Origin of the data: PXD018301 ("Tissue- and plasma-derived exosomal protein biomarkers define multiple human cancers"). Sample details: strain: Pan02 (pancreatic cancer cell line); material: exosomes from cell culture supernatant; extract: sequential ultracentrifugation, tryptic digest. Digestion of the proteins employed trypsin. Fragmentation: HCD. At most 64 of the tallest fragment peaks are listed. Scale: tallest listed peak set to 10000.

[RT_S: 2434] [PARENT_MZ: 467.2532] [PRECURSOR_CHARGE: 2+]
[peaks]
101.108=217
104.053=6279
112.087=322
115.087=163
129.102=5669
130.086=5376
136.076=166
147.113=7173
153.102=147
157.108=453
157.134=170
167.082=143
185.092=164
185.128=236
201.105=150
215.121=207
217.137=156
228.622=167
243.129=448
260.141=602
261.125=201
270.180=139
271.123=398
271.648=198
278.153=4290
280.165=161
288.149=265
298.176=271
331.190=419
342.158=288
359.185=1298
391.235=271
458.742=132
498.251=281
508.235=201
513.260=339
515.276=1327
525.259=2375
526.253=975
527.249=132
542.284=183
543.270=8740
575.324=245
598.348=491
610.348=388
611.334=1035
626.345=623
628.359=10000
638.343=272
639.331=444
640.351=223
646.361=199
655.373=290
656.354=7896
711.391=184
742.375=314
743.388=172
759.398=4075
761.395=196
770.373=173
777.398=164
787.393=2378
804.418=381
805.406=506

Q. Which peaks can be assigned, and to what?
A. 147.113 y(1); 278.153 y(2); 391.235 y(3); 575.324 y(5); 646.361 y(6); 777.398 y(7); 288.149 b(2); 359.185 b(3); 228.622 b(4)++; 543.270 b(5); 656.354 b(6); 787.393 b(7); 129.102 y(1)-H2O; 130.086 y(1)-NH3; 260.141 y(2)-H2O; 261.125 y(2)-NH3; 271.123 b(2)-NH3; 342.158 b(3)-NH3; 525.259 b(5)-H2O; 638.343 b(6)-H2O; 639.331 b(6)-NH3; 770.373 b(7)-NH3; 331.190 a(3); 515.276 a(5); 628.359 a(6); 759.398 a(7); 458.742 precursor-NH3++; 167.082 int(PS-H2O); 185.092 int(PS); 280.165 int(PSI-H2O); 298.176 int(PSI); 101.108 imm(K); 104.053 imm(M); 112.087 imm(R-NH3)

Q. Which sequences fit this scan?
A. RMAPSIMK
Assignment confidence: very strong

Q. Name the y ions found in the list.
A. y1, y2, y3, y5, y6 and y7.

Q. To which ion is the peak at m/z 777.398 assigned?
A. Peak m/z 777.398 -> y(7): the last 7 residues (MAPSIMK), charge 1+.